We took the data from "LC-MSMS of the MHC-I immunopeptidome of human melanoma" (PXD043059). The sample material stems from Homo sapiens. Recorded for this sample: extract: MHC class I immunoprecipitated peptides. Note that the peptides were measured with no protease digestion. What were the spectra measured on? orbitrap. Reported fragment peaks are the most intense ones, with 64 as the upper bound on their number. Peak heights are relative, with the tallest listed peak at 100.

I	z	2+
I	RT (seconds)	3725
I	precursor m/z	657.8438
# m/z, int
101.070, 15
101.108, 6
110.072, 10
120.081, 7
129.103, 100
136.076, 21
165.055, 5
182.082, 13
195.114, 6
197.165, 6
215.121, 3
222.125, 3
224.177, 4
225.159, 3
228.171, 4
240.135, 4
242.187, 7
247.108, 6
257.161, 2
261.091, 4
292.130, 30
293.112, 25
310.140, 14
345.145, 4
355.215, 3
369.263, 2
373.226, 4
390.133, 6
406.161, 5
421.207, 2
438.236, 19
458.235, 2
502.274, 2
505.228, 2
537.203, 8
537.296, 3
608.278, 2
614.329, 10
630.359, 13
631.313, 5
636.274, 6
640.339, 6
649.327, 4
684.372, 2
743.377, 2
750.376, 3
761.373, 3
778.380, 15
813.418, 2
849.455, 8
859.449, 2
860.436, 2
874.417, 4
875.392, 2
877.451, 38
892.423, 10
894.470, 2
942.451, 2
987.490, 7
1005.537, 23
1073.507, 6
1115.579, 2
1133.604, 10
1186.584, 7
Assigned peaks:
  182.082 y1
  310.140 y2
  438.236 y3
  537.296 y4
  684.372 y5
  813.418 y6
  942.451 y7
  1073.507 y8
  1186.584 y9
  242.187 b2
  373.226 b3
  502.274 b4
  631.313 b5
  778.380 b6
  877.451 b7
  1005.537 b8
  1133.604 b9
  292.130 y2-H2O
  293.112 y2-NH3
  421.207 y3-NH3
  224.177 b2-H2O
  225.159 b2-NH3
  355.215 b3-H2O
  859.449 b7-H2O
  860.436 b7-NH3
  1115.579 b9-H2O
  101.108 a1
  849.455 a7
  649.327 p-NH3 2+
  228.171 internal-VK
  257.161 internal-KQ
  261.091 internal-ME
  390.133 internal-MEE
  406.161 internal-EEF
  505.228 internal-EEFV
  537.203 internal-MEEF
  101.070 imm Q
  120.081 imm F
  136.076 imm Y
Call: KLMEEFVKQY, probability 99%
Modifications: none | Precursor error: +3.1 ppm | Matched intensity: 60% | Precursor neutral mass: 1313.673 Da | Order taken from the database: none